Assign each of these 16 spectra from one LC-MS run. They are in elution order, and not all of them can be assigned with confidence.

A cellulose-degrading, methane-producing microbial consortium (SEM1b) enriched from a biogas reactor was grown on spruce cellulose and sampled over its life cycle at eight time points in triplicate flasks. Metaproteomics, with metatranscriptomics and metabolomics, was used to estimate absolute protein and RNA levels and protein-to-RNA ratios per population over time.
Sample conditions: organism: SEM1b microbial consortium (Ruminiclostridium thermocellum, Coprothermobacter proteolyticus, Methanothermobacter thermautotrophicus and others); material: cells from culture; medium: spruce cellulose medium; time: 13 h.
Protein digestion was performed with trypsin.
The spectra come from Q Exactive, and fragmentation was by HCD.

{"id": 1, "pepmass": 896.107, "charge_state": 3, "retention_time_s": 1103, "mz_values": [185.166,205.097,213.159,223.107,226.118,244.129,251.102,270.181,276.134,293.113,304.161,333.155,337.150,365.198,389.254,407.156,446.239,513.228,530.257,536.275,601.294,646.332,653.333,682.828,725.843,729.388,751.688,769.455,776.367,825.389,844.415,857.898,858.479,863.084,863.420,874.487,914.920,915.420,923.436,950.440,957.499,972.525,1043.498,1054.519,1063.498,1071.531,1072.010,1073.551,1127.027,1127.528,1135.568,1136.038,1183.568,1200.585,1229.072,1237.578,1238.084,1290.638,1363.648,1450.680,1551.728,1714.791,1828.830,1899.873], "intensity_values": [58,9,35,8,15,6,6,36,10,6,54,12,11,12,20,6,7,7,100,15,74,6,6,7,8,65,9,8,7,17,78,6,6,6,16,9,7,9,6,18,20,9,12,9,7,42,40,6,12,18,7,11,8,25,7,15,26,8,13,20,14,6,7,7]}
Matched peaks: 304.161 y2, 530.257 y4, 601.294 y5, 729.388 y6, 365.198 y6^2, 844.415 y7, 957.499 y8, 536.275 y9^2, 1200.585 y10, 1363.648 y11, 1450.680 y12, 725.843 y12^2, 1551.728 y13, 776.367 y13^2, 1714.791 y14, 857.898 y14^2, 1828.830 y15, 914.920 y15^2, 1899.873 y16, 950.440 y16^2, 1237.578 y21^2, 825.389 y21^3, 863.084 y22^3, 213.159 b2, 270.181 b3, 858.479 b8, 972.525 b9, 513.228 y4-NH3, 1054.519 y9-NH3, 1183.568 y10-NH3, 1127.027 y19-NH3^2, 1229.072 y21-NH3^2, 653.333 b12-H2O^2, 185.166 a2, 205.097 int(GF), 223.107 int(SY-CO), 244.129 int(DK), 251.102 int(SY), 276.134 int(FQ), 293.113 int(YE), 333.155 int(GFQ), 407.156 int(YEN), 446.239 int(LGFQ), 863.420 y22^3 isotope, 915.420 y15^2 isotope, 1127.528 y19-NH3^2 isotope, 1238.084 y21^2 isotope
Top hit: VLGFQGK[Carbamidomethyl]ANYTSYENIDKAPEER (confidence 0.70)

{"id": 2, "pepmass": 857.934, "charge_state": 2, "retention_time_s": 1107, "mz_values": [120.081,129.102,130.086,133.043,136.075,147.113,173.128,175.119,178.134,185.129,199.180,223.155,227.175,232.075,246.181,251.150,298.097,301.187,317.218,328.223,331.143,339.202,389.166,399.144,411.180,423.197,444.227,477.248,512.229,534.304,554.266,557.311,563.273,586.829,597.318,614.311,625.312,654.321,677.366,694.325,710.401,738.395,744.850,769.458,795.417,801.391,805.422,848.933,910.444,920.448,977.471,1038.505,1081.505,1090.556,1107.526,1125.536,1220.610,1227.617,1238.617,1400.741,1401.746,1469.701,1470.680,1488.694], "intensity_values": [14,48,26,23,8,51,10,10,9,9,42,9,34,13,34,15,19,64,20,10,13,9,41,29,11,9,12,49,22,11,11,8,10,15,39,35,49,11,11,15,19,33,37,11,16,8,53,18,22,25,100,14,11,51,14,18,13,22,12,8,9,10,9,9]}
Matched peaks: 147.113 y1, 246.181 y2, 317.218 y3, 477.248 y4, 677.366 y6, 805.422 y8, 920.448 y9, 977.471 y10, 1090.556 y11, 1227.617 y12, 614.311 y12^2, 694.325 y13^2, 1488.694 y14, 744.850 y14^2, 801.391 y15^2, 227.175 b2, 328.223 b3, 625.312 b5, 738.395 b6, 795.417 b7, 910.444 b8, 1038.505 b10, 1125.536 b11, 563.273 b11^2, 1238.617 b12, 129.102 y1-H2O, 130.086 y1-NH3, 1470.680 y14-H2O, 1107.526 b11-H2O, 554.266 b11-H2O^2, 1220.610 b12-H2O, 199.180 a2, 597.318 a5, 710.401 a6, 848.933 precursor-H2O^2, 223.155 int(HL-CO), 232.075 int(C[Carbamidomethyl]A), 251.150 int(HL), 298.097 int(C[Carbamidomethyl]H), 331.143 int(C[Carbamidomethyl]AV), 399.144 int(TC[Carbamidomethyl]H), 411.180 int(C[Carbamidomethyl]HL), 423.197 int(HLGN[Deamidated]), 444.227 int(IC[Carbamidomethyl]AV), 512.229 int(ITC[Carbamidomethyl]H), 133.043 immonium C(cam)
Top hit: LITC[Carbamidomethyl]HLGN[Deamidated]GASIC[Carbamidomethyl]AVK (confidence 0.99)
Matched intensity: 81%
Backbone bonds with an ion: 14 of 15
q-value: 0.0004
Protein: Acetate kinase (ackA, O52594)
Stretches of unproven order: G9-A10

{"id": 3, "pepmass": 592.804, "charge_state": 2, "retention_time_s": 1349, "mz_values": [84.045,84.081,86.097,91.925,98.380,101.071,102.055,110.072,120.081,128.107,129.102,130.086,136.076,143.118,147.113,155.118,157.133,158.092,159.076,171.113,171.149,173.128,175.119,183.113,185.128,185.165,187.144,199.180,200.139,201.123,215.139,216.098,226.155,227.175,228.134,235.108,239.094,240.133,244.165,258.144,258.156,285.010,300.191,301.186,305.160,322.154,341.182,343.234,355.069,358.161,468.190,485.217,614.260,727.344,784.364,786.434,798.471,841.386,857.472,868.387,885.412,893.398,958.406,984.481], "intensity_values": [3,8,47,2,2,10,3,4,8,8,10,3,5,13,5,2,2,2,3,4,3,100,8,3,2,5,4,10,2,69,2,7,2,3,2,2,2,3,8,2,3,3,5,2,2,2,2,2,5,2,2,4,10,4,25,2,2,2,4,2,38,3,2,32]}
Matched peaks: 175.119 y1, 485.217 y3, 614.260 y4, 727.344 y5, 784.364 y6, 885.412 y7, 984.481 y8, 201.123 b2, 300.191 b3, 158.092 y1-NH3, 305.160 y2-NH3, 468.190 y3-NH3, 868.387 y7-NH3, 183.113 b2-H2O, 173.128 a2, 143.118 int(GI-CO), 159.076 int(TG), 171.113 int(GI), 240.133 int(VTG-H2O), 258.144 int(VTG), 84.045 immonium E-H2O, 86.097 immonium L/I, 102.055 immonium E, 120.081 immonium F
Top hit: TVVTGIEM[Dioxidation]FR (confidence 0.90)
Matched intensity: 73%
Backbone bonds with an ion: 7 of 9
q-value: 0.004
Stretches of unproven order: T1-V2, M8-F9

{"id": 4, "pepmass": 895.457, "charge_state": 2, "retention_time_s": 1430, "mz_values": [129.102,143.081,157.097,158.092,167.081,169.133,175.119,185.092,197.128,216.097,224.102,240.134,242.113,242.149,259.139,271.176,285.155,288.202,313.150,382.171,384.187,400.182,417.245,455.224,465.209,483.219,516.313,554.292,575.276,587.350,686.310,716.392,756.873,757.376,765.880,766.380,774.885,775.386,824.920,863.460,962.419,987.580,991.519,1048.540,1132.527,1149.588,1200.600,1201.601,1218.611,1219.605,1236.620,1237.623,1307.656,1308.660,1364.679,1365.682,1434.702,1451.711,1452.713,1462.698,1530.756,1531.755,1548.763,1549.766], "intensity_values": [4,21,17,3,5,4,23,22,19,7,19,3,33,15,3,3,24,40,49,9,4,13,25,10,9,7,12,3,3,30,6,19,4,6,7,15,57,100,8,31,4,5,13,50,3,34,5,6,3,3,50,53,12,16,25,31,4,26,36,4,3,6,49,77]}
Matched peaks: no ion series assigned
Top hit: none found

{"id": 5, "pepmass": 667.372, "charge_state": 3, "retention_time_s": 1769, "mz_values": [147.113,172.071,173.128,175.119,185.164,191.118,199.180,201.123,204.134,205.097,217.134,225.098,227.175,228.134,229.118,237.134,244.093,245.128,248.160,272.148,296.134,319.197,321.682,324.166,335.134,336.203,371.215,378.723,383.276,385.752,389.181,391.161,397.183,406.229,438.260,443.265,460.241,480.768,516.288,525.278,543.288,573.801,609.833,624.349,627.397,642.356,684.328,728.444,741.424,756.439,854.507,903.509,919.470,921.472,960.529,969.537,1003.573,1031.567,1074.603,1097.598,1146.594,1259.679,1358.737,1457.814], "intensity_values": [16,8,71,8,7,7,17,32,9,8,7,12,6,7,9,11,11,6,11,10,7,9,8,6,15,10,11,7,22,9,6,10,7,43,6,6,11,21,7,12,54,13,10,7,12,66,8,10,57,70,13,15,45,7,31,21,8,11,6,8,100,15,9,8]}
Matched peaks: 147.113 y1, 248.160 y2, 319.197 y3, 406.229 y4, 543.288 y5, 272.148 y5^2, 642.356 y6, 321.682 y6^2, 741.424 y7, 371.215 y7^2, 854.507 y8, 969.537 y9, 1097.598 y11, 227.175 b2, 383.276 b3, 627.397 b5, 756.439 b6, 378.723 b6^2, 903.509 b7, 960.529 b8, 480.768 b8^2, 1031.567 b9, 516.288 b9^2, 1146.594 b10, 573.801 b10^2, 1259.679 b11, 1358.737 b12, 1457.814 b13, 525.278 y5-H2O, 624.349 y6-H2O, 199.180 a2, 728.444 a6, 1003.573 a9, 201.123 int(DI-CO), 205.097 int(FG), 217.134 int(PF-CO), 225.098 int(HS), 229.118 int(DI), 237.134 int(VH), 244.093 int(GAD), 245.128 int(PF), 296.134 int(HSA), 324.166 int(VHS), 336.203 int(VVH), 391.161 int(FGAD), 397.183 int(HSAT)
Top hit: LIRPFEFGADIVVHSATK (confidence 0.99)
Matched intensity: 78%
Backbone bonds with an ion: 15 of 17
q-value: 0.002
Protein: O-acetylhomoserine/O-acetylserine sulfhydrylase (Cthe_1842, A3DGI4)
Stretches of unproven order: P4-F5

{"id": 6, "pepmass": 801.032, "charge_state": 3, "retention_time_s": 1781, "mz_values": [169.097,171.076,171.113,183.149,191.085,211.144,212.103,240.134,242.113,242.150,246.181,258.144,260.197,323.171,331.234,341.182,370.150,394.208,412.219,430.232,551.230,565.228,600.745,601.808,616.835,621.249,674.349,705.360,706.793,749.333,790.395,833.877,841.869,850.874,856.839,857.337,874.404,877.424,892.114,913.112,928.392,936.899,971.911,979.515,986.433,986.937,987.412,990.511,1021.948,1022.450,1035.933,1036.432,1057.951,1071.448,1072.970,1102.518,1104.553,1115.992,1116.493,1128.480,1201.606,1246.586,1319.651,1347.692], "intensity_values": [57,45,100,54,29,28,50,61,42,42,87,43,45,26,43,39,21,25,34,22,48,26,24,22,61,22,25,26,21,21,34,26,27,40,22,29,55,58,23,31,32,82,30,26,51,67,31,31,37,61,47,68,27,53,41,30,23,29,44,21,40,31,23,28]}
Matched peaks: 260.197 y2, 331.234 y3, 790.395 y7, 877.424 y8, 990.511 y9, 1104.553 y10, 1201.606 y11, 850.874 y16^2, 936.899 y18^2, 986.433 y19^2, 1021.948 y20^2, 1115.992 y22^2, 171.113 b2, 258.144 b3, 430.232 b5, 841.869 y16-H2O^2, 928.392 y18-NH3^2, 240.134 b3-H2O, 341.182 b4-H2O, 412.219 b5-H2O, 986.937 y19^2 isotope, 1022.450 y20^2 isotope, 1116.493 y22^2 isotope
Top hit: GLSTAVGDEGGFAPNLSSNEEAIK with a calcium ion in place of two protons (+37.947 Da); the site is not settled (confidence 0.90)
Protein: Enolase (eno, F4LQU7)

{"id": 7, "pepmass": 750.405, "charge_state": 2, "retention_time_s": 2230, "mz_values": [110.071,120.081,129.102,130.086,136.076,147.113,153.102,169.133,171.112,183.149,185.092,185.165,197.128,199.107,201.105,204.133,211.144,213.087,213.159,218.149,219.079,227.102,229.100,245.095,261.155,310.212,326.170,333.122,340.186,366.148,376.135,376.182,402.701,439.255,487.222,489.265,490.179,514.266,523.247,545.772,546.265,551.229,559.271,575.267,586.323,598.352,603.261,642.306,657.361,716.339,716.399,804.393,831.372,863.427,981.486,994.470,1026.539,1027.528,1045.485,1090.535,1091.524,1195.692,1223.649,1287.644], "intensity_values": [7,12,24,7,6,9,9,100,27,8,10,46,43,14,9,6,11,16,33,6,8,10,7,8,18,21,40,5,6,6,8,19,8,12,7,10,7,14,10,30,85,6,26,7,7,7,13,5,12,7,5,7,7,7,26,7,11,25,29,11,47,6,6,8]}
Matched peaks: 147.113 y1, 204.133 y2, 261.155 y3, 376.182 y4, 489.265 y5, 716.399 y7, 863.427 y8, 994.470 y9, 1091.524 y10, 546.265 y10^2, 1287.644 y12, 213.159 b2, 310.212 b3, 129.102 y1-H2O, 130.086 y1-NH3, 1027.528 y10-CH4SO, 514.266 y10-CH4SO^2, 1223.649 y12-CH4SO, 185.165 a2, 376.135 int(PMM[Oxidation]), 490.179 int(PMM[Oxidation]N), 603.261 int(PMM[Oxidation]NI)
Top hit: VLPVPMM[Oxidation]NIIN[Deamidated]GGK (confidence 0.50); or VLPVPMM[Oxidation]NILN[Deamidated]GGK (confidence 0.50)

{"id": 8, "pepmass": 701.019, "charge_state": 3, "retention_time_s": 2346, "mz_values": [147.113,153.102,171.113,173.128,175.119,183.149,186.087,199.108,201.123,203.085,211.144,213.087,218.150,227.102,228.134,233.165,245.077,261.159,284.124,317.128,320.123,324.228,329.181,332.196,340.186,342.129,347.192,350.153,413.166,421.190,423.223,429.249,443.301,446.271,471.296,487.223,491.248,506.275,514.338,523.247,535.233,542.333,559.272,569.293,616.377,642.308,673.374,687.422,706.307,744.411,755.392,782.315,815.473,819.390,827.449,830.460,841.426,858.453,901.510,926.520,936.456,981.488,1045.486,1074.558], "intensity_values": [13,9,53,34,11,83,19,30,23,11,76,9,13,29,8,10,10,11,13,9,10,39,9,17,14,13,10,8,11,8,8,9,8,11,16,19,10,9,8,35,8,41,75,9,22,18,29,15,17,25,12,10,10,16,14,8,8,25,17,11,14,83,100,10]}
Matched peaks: 147.113 y1, 218.150 y2, 347.192 y3, 559.272 y5, 706.307 y6, 819.390 y7, 1045.486 y9, 523.247 y9^2, 211.144 b2, 324.228 b3, 471.296 b4, 542.333 b5, 673.374 b6, 744.411 b7, 858.453 b8, 201.123 y2-NH3, 329.181 y3-H2O, 642.308 y6-CH4SO, 755.392 y7-CH4SO, 981.488 y9-CH4SO, 491.248 y9-CH4SO^2, 841.426 b8-NH3, 183.149 a2, 443.301 a4, 514.338 a5, 830.460 a8, 171.113 int(PT-CO), 186.087 int(AN), 199.108 int(PT), 203.085 int(AM), 213.087 int(PD), 227.102 int(PE), 233.165 int(IF-CO), 245.077 int(DE), 261.159 int(IF), 317.128 int(MAN), 332.196 int(IFA), 340.186 int(PEI), 342.129 int(PDE), 350.153 int(FAM), 413.166 int(PDEA), 421.190 int(FAMA), 487.223 int(PEIM[Oxidation])
Top hit: PIIFAMANPTPEIM[Oxidation]PDEAK (confidence 0.99)
Matched intensity: 80%
Backbone bonds with an ion: 14 of 18
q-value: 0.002
Protein: Malic protein NAD-binding protein (Cthe_0344, A3DCA3)
Stretches of unproven order: P1-I2, P9-T10, P11-E12, P15-D16

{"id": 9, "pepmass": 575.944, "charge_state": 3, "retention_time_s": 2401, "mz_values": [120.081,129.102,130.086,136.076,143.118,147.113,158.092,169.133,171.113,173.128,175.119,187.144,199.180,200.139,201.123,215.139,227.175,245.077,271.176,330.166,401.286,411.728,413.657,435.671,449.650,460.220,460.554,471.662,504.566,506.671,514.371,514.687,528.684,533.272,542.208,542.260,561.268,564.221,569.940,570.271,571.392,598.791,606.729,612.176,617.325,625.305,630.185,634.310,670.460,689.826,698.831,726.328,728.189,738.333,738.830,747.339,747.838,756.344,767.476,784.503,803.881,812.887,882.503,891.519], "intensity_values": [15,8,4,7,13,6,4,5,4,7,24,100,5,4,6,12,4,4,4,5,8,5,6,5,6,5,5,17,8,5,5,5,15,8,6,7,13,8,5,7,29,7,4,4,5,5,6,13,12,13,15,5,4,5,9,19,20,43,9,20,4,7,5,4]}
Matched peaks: 175.119 y1, 401.286 y3, 514.371 y4, 571.392 y5, 670.460 y6, 784.503 y7, 533.272 y10^2, 598.791 y11^2, 634.310 y12^2, 698.831 y13^2, 756.344 y14^2, 504.566 y14^3, 812.887 y15^2, 542.260 y15^3, 215.139 b2, 330.166 b3, 158.092 y1-NH3, 271.176 y2-NH3, 767.476 y7-NH3, 625.305 y12-H2O^2, 689.826 y13-H2O^2, 747.339 y14-H2O^2, 747.838 y14-NH3^2, 803.881 y15-H2O^2, 187.144 a2, 569.940 precursor-H2O^3, 570.271 precursor-NH3^3, 143.118 int(GL-CO), 171.113 int(GL), 199.180 int(LL-CO), 227.175 int(LL), 245.077 int(DE)
Top hit: TLDEAMAGDNVGLLLR + a calcium ion in place of two protons (+37.947 Da) (site open) (confidence 0.90)
Protein: Elongation factor Tu (tuf, B5Y989)

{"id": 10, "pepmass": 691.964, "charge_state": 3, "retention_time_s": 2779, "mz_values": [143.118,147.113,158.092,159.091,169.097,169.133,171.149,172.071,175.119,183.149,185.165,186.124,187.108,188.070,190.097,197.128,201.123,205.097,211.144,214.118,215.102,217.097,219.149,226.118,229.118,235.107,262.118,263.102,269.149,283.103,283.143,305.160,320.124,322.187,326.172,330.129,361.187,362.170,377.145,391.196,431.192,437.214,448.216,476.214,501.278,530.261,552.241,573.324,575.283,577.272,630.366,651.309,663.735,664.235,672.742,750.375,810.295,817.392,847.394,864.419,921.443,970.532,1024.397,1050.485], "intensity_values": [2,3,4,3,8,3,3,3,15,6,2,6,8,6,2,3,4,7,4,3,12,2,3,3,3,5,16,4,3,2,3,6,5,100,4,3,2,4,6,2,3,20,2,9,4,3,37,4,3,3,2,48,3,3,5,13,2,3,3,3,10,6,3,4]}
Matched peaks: 175.119 y1, 322.187 y2, 437.214 y3, 552.241 y4, 651.309 y5, 750.375 y6, 864.419 y7, 921.443 y8, 1050.485 y9, 215.102 b2, 362.170 b3, 476.214 b4, 575.283 b5, 1024.397 b9, 158.092 y1-NH3, 305.160 y2-NH3, 847.394 y7-NH3, 187.108 a2, 448.216 a4, 169.133 int(VP-CO), 172.071 int(GN), 183.149 int(PL-CO), 186.124 int(NV-CO), 197.128 int(VP), 211.144 int(PL), 214.118 int(NV), 235.107 int(DF-CO), 262.118 int(FN), 263.102 int(DF), 330.129 int(VDD), 361.187 int(FNV), 377.145 int(DFN)
Top hit: VDFNVPLDAEGNVVDDFR and an iron(III) ion in place of three protons (+52.911 Da), position not fixed by the fragments (confidence 0.90)
Protein: Phosphoglycerate kinase (pgk, B5Y8I0)

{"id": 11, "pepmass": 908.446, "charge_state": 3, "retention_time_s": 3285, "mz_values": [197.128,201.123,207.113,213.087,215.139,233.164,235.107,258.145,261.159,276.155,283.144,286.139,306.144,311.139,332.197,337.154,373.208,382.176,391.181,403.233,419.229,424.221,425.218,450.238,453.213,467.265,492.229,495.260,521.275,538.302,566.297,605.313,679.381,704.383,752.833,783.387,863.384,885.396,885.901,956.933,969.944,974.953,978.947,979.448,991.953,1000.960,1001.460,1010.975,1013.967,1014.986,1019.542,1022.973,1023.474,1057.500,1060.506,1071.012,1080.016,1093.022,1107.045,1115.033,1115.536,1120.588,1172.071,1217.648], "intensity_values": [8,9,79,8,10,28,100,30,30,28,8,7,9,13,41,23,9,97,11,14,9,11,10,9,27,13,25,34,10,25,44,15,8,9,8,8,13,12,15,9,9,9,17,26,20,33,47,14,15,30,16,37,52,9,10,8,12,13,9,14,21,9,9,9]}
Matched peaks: 276.155 y2, 391.181 y3, 492.229 y4, 605.313 y5, 704.383 y6, 1019.542 y9, 1120.588 y10, 1022.973 y20^2, 1115.033 y22^2, 235.107 b2, 382.176 b3, 495.260 b4, 566.297 b5, 679.381 b6, 258.145 y2-H2O, 1013.967 y20-H2O^2, 1071.012 y21-NH3^2, 207.113 a2, 467.265 a4, 538.302 a5, 197.128 int(IT-H2O), 201.123 int(VT), 215.139 int(IT), 233.164 int(FI-CO), 261.159 int(FI), 283.144 int(YF-CO), 286.139 int(PTS), 311.139 int(YF), 332.197 int(FIA), 424.221 int(YFI), 1023.474 y20^2 isotope, 1115.536 y22^2 isotope
Top hit: AYFIAIPTSAGTGSEVTPFAVITDEK and a potassium ion in place of a proton (+37.956 Da), position not fixed by the fragments (confidence 0.40)

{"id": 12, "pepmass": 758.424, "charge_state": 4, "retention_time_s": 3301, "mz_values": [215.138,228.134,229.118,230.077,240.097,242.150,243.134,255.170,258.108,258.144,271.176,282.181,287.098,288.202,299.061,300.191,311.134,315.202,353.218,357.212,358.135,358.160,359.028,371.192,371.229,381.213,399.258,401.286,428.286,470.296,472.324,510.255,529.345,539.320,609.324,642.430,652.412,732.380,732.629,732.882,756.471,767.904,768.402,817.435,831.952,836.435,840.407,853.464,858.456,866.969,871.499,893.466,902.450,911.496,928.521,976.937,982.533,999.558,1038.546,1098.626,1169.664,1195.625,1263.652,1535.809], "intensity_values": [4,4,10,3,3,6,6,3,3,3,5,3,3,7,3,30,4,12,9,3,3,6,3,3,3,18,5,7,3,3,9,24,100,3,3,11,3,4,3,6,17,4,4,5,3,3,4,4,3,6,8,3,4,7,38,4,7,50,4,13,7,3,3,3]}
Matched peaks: 288.202 y2, 401.286 y3, 472.324 y4, 529.345 y5, 642.430 y6, 756.471 y7, 871.499 y8, 928.521 y9, 999.558 y10, 300.191 b3, 399.258 b4, 271.176 y2-NH3, 911.496 y9-NH3, 982.533 y10-NH3, 282.181 b3-H2O, 539.320 b6-H2O, 215.138 int(LE-CO), 228.134 int(NI), 229.118 int(VE), 230.077 int(DN), 242.150 int(IGA), 243.134 int(LE), 258.144 int(VTG), 287.098 int(GDN), 357.212 int(VVTG), 358.135 int(AGDN)
Top hit: TVVVTGVEMFRKILEEAQAGDNIGALLR via the M+1 peak (confidence 0.90)
Matched intensity: 64%
Backbone bonds with an ion: 11 of 27
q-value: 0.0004
Protein: Elongation factor Tu (tuf, A0A1H3D2Z4)
Stretches of unproven order: T1-V3, T5-Q18, L27-R28

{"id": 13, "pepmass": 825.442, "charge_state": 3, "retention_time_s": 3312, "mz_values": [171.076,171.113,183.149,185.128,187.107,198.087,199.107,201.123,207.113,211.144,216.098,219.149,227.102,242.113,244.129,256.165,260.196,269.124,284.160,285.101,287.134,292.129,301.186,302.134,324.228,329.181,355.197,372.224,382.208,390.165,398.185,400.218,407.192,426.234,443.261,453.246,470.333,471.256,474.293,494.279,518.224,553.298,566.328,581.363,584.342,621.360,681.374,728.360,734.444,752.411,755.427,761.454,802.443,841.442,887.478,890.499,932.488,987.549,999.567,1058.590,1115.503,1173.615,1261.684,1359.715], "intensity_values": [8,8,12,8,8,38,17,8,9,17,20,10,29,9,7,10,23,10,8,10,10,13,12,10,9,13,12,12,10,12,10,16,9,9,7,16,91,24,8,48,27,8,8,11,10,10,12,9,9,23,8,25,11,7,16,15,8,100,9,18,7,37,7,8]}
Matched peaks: 474.293 y4, 621.360 y5, 734.444 y6, 1261.684 y11, 285.101 b2, 398.185 b3, 681.374 b6, 752.411 b7, 1058.590 y9-NH3
Top hit: M[Oxidation]HLLGLAYQGLN[Deamidated]ANNLLFDLVK (confidence 0.60); or M[Oxidation]HLLGLAYQGLNAN[Deamidated]NLLFDLVK (confidence 0.10); or M[Oxidation]HLLGLAYQGLNANN[Deamidated]LLFDLVK (confidence 0.10)

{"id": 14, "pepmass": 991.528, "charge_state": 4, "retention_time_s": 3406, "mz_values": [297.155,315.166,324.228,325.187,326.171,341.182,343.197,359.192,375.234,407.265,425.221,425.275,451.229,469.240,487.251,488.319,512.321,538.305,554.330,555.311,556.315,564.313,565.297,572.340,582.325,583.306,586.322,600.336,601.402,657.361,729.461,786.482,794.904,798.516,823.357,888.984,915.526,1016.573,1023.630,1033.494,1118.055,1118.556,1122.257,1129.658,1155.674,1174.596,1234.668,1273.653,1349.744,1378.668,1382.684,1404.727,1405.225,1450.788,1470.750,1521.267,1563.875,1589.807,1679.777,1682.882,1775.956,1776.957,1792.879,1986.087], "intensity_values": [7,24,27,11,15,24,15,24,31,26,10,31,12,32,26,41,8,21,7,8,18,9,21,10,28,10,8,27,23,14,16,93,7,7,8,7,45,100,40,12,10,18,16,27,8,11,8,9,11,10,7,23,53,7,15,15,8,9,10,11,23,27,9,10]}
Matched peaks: no ion series assigned
Top hit: no peptide assigned

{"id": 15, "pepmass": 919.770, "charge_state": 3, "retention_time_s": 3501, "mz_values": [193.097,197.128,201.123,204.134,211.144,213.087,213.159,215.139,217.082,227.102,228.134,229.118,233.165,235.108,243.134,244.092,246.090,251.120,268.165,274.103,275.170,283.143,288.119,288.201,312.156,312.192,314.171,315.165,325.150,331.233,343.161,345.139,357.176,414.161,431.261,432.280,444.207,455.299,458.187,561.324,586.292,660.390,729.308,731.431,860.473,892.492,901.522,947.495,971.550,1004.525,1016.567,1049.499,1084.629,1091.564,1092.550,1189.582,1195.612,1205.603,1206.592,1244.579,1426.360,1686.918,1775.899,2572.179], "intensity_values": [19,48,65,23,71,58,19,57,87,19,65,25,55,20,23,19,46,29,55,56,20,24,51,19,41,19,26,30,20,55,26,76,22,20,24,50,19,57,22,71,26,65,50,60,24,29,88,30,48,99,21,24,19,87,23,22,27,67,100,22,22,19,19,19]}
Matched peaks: 331.233 y3, 432.280 y4, 561.324 y5, 660.390 y6, 731.431 y7, 860.473 y8, 947.495 y9, 1004.525 y10, 1091.564 y11, 1206.592 y12, 201.123 b2, 312.156 b3-H2O, 274.103 int(GSE), 288.119 int(SEA), 345.139 int(GSEA)
Top hit: LSEATGYQYFMFLN[Deamidated]SGSEAVETALK (confidence 0.50); or LSEATGYQ[Deamidated]YFMFLNSGSEAVETALK (confidence 0.30); or LSEATGYQYFMFLNSGSEAVETALK via the M+1 peak (confidence 0.05)
Protein: Putrescine aminotransferase (Putrescine--2-oxoglutaricacid transaminase) (PATase) (PAT) (COPRO5265_0652, B5Y8A4)

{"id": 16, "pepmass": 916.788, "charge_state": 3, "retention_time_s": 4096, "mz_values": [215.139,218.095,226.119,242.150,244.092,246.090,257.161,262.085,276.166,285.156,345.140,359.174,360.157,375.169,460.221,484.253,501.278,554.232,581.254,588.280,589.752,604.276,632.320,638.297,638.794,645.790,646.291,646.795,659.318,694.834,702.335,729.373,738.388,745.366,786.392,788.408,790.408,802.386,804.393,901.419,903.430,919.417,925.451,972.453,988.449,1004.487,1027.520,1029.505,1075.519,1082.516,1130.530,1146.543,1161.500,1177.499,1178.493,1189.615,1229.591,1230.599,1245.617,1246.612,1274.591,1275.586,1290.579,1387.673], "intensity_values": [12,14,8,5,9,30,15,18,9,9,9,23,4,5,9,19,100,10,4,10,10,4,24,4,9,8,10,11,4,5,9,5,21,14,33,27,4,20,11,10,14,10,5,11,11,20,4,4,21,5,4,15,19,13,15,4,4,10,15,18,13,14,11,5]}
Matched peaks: 276.166 y2, 501.278 y4, 632.320 y5, 788.408 y7, 903.430 y8, 1004.487 y9, 1075.519 y10, 1245.617 y12, 246.090 b2, 359.174 b3, 460.221 b4, 588.280 b6, 659.318 b7, 1177.499 b12, 1290.579 b13, 484.253 y4-NH3, 218.095 a2, 215.139 int(IT), 226.119 int(PQ), 242.150 int(GAI), 244.092 int(DGA), 345.140 int(ATDG), 1178.493 b12 isotope, 1246.612 y12 isotope
Top hit: NMITGAAQM[Oxidation]DGAILVVAATDGVMPQTR via the M+1 peak (confidence 0.90)
Matched intensity: 53%
Backbone bonds with an ion: 15 of 26
Protein: Elongation factor Tu (tuf, B5Y989)
Stretches of unproven order: N1-M2, G5-A6, Q8-A12, L14-V15, V16-A17, G21-V22, P24-Q25, T26-R27